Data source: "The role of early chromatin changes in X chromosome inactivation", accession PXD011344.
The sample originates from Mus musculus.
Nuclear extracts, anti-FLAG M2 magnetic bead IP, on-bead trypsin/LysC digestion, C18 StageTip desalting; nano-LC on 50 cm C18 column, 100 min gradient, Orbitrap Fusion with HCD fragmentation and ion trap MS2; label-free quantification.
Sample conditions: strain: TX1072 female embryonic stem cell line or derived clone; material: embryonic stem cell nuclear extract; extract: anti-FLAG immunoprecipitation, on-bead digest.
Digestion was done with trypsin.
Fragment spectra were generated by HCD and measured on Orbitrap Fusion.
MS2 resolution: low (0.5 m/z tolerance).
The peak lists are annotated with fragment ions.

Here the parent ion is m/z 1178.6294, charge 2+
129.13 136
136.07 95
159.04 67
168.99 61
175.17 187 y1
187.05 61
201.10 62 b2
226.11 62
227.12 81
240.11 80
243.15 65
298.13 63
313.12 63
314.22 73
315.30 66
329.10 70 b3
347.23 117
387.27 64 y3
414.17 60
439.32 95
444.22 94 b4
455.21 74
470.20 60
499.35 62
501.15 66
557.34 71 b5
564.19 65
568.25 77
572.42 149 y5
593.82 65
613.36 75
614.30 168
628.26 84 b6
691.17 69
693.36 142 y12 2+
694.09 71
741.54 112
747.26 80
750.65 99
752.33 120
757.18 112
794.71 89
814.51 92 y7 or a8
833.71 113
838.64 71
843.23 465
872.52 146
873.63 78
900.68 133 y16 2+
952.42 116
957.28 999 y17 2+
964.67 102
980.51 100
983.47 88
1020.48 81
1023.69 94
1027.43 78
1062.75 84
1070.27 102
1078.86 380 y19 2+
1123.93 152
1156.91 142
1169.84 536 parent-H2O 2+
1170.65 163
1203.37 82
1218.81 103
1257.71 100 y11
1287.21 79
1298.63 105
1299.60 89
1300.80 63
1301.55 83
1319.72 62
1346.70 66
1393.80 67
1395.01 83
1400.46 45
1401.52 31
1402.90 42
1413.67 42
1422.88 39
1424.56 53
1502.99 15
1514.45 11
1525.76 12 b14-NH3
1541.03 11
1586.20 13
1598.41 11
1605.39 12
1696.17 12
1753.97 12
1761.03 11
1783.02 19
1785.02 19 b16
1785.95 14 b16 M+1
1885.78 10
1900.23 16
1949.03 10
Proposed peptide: AEQDIATLEQSISRLEGQVLR
Probability correct: 0.99
Runners-up: none close
PTMs: none; Calculated mass: 2355.2394 Da; Precursor error: +2.1 ppm; Share of listed intensity explained: 34%; Bonds covered: 10 of 20; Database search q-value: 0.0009; Neutral mass: 2355.244 Da; Residues whose order the peaks leave open: A1-E2, T7-E9, S11-E16, G17-Q18, V19-L20